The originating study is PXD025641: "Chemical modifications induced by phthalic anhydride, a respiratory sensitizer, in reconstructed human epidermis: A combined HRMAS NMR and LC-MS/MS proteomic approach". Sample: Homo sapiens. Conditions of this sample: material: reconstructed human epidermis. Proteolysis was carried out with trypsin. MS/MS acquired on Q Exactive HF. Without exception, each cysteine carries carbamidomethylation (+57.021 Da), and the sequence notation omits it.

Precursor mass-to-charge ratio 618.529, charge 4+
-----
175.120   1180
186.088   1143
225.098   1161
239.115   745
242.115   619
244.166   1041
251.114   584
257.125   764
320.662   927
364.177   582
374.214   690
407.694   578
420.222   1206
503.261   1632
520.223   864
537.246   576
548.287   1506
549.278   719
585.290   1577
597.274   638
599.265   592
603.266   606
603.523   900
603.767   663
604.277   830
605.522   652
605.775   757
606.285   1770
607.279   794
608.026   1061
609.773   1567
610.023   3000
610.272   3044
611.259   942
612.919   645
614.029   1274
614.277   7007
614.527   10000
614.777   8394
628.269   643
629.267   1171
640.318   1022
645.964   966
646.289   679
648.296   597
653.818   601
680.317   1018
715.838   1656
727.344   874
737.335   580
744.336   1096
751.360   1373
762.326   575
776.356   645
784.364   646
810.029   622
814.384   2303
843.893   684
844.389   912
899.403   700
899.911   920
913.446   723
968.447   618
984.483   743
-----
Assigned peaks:
| m/z | ion |
|---|---|
| 614.527 | precursor-NH3^4+ isotope |
| 614.777 | precursor-NH3^4+ 2nd isotope |
| 614.277 | precursor-NH3^4+ |
| 814.384 | y7 |
| 503.261 | y4 |
| 585.290 | y11^2+ |
| 614.029 | precursor-H2O^4+ |
| 175.120 | y1 |
| 640.318 | y5 |
| 611.259 | b18^3+ |
| 320.662 | y5^2+ |
| 899.911 | y17^2+ isotope |
| 727.344 | y6 |
| 520.223 | b15^3+ |
| 257.125 | int(GQA) |
| 984.483 | y9 |
| 913.446 | y8 |
| 899.403 | y17^2+ |
| 374.214 | y3 |
| 784.364 | y15^2+ |
| 242.115 | b2 |
| 653.818 | y12^2+ |
| 364.177 | y6^2+ |
| 407.694 | y7^2+ |
| 537.246 | b5 |
Possible peptides:
* [+26.0157]-QSGTHHTESSSHGQAVSSHEQAR (fairly confident)
Modified residues: an acetaldehyde adduct on the N-terminus
Monoisotopic mass: 2470.0970 Da
Explained intensity: 54%
Bond coverage: 14 of 22
Protein: Filaggrin (FLG, P20930)
Organism: Homo sapiens
Observed mass: 2470.087 Da